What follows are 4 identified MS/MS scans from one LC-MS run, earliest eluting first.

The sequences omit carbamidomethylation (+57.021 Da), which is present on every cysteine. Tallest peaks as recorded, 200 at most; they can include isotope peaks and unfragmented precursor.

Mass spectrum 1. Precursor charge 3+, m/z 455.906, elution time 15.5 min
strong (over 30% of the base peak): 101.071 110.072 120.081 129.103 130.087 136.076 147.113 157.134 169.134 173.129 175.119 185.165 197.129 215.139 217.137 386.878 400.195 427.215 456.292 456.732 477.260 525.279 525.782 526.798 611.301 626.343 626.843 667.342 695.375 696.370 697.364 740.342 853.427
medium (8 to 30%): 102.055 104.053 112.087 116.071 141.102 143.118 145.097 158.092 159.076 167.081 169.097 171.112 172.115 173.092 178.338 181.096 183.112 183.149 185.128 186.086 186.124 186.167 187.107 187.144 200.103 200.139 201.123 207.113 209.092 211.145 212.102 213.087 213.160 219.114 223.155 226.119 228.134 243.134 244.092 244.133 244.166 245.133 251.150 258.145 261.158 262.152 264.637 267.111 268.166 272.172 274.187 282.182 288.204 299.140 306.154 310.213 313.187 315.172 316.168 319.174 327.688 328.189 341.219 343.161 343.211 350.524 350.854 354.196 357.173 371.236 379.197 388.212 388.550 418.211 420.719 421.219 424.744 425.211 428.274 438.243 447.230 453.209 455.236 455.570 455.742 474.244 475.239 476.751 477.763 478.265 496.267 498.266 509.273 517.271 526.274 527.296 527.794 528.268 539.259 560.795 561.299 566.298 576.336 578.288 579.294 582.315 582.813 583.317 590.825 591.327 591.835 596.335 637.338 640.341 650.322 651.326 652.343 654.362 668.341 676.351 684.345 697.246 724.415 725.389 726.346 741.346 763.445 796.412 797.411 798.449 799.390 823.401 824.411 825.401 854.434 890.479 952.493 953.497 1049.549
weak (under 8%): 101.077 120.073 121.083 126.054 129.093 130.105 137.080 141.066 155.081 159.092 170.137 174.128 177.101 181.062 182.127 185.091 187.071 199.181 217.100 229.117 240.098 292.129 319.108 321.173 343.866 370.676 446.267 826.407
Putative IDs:
1. MLAPVIEHNQGR with an M+1 precursor (90%)
Peaks accounted for: y1+ = 175.119, y4+ = 474.244, y5+ = 611.301, y5++ = 306.154, y6+ = 740.342, y6++ = 370.676, y7+ = 853.427, y7++ = 427.215, y8+ = 952.493, y8++ = 476.751, y9+ = 1049.549, y9++ = 525.279, y9+++ = 350.524, y10++ = 560.795, b2+ = 245.133, b3+ = 316.168, y1-NH3+ = 158.092, y7-H2O++ = 418.211, a2+ = 217.137, int APV = 268.166, int LAP = 282.182, int PVI = 310.213, immonium Q = 101.071, immonium E = 102.055, immonium M = 104.053, immonium H = 110.072, immonium R-NH3 = 112.087, y9+++ isotope = 350.854, y9++ isotope = 525.782, y10++ isotope = 561.299, y6+ isotope = 741.346, y7+ isotope = 854.434, y8+ isotope = 953.497

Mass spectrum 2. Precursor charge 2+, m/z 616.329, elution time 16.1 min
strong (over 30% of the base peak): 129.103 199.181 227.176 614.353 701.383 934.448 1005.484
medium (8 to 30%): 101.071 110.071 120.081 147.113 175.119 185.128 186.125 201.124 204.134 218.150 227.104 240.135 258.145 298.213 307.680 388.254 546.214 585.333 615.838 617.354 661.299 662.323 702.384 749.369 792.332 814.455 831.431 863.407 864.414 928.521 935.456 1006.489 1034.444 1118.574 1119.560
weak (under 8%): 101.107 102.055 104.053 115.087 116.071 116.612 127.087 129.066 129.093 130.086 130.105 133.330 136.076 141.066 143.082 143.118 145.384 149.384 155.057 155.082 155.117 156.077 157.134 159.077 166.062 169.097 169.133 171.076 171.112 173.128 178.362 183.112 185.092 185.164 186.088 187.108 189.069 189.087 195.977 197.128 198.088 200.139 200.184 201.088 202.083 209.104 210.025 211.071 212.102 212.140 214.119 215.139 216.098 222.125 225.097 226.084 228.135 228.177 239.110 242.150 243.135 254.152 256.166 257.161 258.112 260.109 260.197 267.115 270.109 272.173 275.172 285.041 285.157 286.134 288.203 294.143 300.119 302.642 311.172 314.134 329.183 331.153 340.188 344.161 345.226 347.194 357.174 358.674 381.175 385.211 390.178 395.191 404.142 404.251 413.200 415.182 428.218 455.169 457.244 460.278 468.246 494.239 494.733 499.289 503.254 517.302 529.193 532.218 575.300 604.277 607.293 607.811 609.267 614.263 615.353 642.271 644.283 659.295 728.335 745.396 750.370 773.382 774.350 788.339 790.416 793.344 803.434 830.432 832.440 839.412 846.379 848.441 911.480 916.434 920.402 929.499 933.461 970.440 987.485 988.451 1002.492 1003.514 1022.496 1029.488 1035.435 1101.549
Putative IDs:
1. ILAANSSDIEKA (99%)
Peaks accounted for: y2+ = 218.150, y3+ = 347.194, y4+ = 460.278, y5+ = 575.300, y7+ = 749.369, y8+ = 863.407, y9+ = 934.448, y10+ = 1005.484, y11+ = 1118.574, b2+ = 227.176, b3+ = 298.213, y2-H2O+ = 200.139, y2-NH3+ = 201.124, y3-H2O+ = 329.183, y8-NH3+ = 846.379, y9-H2O+ = 916.434, y10-H2O+ = 987.485, y10-NH3+ = 988.451, y10-H2O++ = 494.239, y10-NH3++ = 494.733, y11-NH3+ = 1101.549, a2+ = 199.181, parent-NH3++ = 607.811, int AA-CO = 115.087, int AA = 143.082, int LA-CO = 157.134, int LA = 185.128, int AN = 186.088, int NS = 202.083, int IE-CO = 215.139, int EK-H2O = 240.135, int IE = 243.135, int LAA = 256.166, int EK = 258.145, int NSSD = 404.142, immonium K = 101.107, immonium E = 102.055, a2+ isotope = 200.184, b2+ isotope = 228.177, y7+ isotope = 750.370, y8+ isotope = 864.414, y9+ isotope = 935.456, y10+ isotope = 1006.489

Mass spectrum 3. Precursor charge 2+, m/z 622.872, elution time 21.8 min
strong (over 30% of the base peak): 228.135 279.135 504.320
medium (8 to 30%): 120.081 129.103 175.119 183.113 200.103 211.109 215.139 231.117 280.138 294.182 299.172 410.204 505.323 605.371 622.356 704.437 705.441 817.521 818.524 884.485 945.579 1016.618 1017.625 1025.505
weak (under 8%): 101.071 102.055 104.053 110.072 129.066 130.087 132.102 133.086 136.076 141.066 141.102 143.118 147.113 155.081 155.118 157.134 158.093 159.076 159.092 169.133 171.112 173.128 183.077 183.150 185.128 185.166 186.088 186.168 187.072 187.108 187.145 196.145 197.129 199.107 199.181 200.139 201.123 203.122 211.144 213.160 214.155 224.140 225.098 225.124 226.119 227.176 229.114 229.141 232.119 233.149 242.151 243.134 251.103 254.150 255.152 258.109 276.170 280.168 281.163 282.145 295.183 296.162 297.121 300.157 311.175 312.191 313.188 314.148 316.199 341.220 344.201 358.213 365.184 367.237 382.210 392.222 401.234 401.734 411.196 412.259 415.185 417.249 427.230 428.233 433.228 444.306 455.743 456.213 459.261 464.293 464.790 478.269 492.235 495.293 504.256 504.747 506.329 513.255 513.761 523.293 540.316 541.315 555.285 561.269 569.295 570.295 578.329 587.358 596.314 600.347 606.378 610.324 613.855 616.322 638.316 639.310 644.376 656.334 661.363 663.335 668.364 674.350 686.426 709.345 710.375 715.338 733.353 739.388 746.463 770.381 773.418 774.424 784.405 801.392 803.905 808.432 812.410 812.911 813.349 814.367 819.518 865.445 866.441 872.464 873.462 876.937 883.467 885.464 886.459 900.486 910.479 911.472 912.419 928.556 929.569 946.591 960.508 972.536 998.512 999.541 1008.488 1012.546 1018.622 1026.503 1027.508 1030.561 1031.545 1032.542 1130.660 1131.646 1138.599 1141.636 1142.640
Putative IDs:
1. LNAQIVTPIFK with an M+1 precursor (90%)
Peaks accounted for: y1+ = 147.113, y2+ = 294.182, y4+ = 504.320, y5+ = 605.371, y6+ = 704.437, y7+ = 817.521, y8+ = 945.579, y9+ = 1016.618, y10+ = 1130.660, b2+ = 228.135, b3+ = 299.172, b4+ = 427.230, b5+ = 540.316, y1-H2O+ = 129.103, y1-NH3+ = 130.087, y2-H2O+ = 276.170, y5-H2O+ = 587.358, y6-H2O+ = 686.426, y8-NH3+ = 928.556, y8-H2O++ = 464.293, b2-NH3+ = 211.109, b3-H2O+ = 281.163, b3-NH3+ = 282.145, b4-NH3+ = 410.204, b5-NH3+ = 523.293, a2+ = 200.139, int TPI = 312.191, int AQI = 313.188, int NAQ = 314.148, int QIV = 341.220, int PIF = 358.213, int AQIV = 412.259, int TPIF = 459.261, immonium Q = 101.071, immonium F = 120.081, y2+ isotope = 295.183, b4+ isotope = 428.233, y4+ isotope = 505.323, y4+ 2nd isotope = 506.329, b5+ isotope = 541.315, y5+ isotope = 606.378, y6+ isotope = 705.441, y7+ isotope = 818.524, y9+ isotope = 1017.625, y9+ 2nd isotope = 1018.622

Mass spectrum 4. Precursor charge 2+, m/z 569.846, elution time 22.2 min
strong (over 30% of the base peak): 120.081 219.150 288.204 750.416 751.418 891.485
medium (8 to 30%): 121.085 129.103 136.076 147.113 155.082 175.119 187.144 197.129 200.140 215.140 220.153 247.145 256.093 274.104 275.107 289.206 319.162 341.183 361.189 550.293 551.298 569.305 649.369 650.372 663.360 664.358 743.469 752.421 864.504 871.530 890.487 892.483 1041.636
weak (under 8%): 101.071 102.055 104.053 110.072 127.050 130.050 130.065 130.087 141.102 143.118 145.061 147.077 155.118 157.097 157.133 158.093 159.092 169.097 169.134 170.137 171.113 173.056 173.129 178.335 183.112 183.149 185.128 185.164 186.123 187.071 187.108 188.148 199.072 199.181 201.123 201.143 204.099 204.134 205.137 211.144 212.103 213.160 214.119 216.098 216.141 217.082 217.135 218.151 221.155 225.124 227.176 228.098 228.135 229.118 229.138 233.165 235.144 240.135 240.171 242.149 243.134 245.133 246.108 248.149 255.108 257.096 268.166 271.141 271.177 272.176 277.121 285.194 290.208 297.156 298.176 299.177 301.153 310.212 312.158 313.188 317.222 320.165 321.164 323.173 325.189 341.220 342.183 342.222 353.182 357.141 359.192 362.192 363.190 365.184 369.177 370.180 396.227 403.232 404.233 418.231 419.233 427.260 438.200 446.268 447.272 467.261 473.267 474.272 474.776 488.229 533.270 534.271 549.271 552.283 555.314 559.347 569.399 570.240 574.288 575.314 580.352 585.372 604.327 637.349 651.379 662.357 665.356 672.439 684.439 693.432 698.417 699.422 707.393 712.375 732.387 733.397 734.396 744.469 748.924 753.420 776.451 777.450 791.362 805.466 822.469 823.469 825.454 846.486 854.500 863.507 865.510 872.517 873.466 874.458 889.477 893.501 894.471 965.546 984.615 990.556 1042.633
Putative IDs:
1. PGIQALIEVAK (90%)
Peaks accounted for: y1+ = 147.113, y2+ = 218.151, y3+ = 317.222, y4+ = 446.268, y5+ = 559.347, y6+ = 672.439, y7+ = 743.469, y8+ = 871.530, y9+ = 984.615, y10+ = 1041.636, b2+ = 155.082, b3+ = 268.166, b4+ = 396.227, b5+ = 467.261, b6+ = 580.352, b7+ = 693.432, b8+ = 822.469, y1-H2O+ = 129.103, y1-NH3+ = 130.087, y2-H2O+ = 200.140, y2-NH3+ = 201.123, y5-H2O++ = 271.177, y8-NH3+ = 854.500, y8-H2O++ = 427.260, b8-NH3+ = 805.466, a3+ = 240.171, immonium Q = 101.071, immonium E = 102.055, y2-H2O+ isotope = 201.143, y4+ isotope = 447.272, y7+ isotope = 744.469, b8+ isotope = 823.469, y10+ isotope = 1042.633

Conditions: The sample material stems from Vibrio cholerae O1 biovar El Tor str. N16961. Experimental condition: strain: N16961; material: membrane fraction; fraction: gel band 10. The digesting enzyme was trypsin. For these measurements the instrument was Orbitrap Fusion Lumos.